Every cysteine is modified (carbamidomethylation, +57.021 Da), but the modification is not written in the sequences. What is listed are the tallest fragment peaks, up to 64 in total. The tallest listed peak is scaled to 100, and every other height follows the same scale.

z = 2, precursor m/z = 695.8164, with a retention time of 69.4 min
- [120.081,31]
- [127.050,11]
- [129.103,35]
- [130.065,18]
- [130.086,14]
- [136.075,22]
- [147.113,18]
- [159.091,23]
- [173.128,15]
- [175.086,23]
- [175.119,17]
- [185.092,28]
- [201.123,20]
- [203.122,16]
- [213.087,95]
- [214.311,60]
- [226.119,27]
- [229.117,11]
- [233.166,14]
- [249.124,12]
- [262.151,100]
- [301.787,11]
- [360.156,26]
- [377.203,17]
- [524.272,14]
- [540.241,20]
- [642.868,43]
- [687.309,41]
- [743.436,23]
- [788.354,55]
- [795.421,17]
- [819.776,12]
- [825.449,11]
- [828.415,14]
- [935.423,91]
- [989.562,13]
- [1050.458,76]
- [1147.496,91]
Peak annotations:
- y1, 175.119
- y2, 262.151
- y4, 540.241
- y5, 687.309
- y6, 788.354
- y7, 935.423
- y8, 1050.458
- y9, 1147.496
- y3-17, 360.156
- b2-18, 127.050
- b3-18, 226.119
- int. PD-28, 185.092
- int. PD, 213.087
- int. FT, 249.124
- immonium F, 120.081
- immonium Y, 136.075
Ranking:
1) GSVPDFTFYDSR, secure, 99%
Modifications: none
Monoisotopic mass: 1389.6201 Da
Error: -1.3 ppm
Backbone bonds with an ion: 8 of 11
Residues whose order the peaks leave open: G1-V3, Y9-D10

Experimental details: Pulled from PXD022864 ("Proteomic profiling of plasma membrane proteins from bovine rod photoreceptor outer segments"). Species listed for the study: Bos taurus and Mus musculus. Experimental condition: material: retina serial section; section number: 6. Proteolytic enzyme: trypsin. The peptide ions were fragmented by HCD; the mass spectrometer was Q Exactive HF.